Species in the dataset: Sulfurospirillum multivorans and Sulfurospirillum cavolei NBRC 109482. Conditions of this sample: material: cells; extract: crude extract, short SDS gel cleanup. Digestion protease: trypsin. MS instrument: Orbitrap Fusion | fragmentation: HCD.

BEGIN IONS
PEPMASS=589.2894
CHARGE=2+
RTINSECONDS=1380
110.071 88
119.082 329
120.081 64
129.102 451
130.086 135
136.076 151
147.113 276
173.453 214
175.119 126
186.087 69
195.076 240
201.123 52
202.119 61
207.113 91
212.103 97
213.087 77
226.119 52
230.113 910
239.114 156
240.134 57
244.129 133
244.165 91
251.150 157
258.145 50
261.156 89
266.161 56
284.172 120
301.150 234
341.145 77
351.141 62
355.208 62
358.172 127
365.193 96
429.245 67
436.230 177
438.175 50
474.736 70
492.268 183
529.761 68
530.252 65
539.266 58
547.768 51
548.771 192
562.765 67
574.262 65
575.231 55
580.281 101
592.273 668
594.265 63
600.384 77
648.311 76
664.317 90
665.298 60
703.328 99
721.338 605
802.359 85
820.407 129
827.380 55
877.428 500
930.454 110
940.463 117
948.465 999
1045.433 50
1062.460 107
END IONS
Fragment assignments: 110.071 (imm H), 129.102 (y1-H2O), 130.086 (y1-NH3), 147.113 (y1), 202.119 (a2), 212.103 (b2-H2O), 213.087 (b2-NH3), 230.113 (b2), 266.161 (y2-H2O), 284.172 (y2), 301.150 (b3), 341.145 (b4-NH3), 355.208 (y3), 358.172 (b4), 474.736 (y10++), 492.268 (y4), 529.761 (y11-H2O++), 530.252 (y11-NH3++), 580.281 (precursor-H2O++), 664.317 (y6), 703.328 (y7-H2O), 721.338 (y7), 820.407 (y8), 877.428 (y9), 930.454 (y10-H2O), 948.465 (y10)
Interpretation: TQAGVGGDHAHK, high, 99%
Mods: none
Chemical formula: C48H76N18O17
Mass error: +0.6 ppm
Intensity explained: 57%
Bonds covered: 9 of 11
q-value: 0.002
Protein: 50S ribosomal protein L17 (SMUL_2677, A0AA86AQN1)
Protein's organism: Sulfurospirillum multivorans
Peptide ends: one end was not made by the enzyme
Order taken from the database: T1-Q2, G7-D8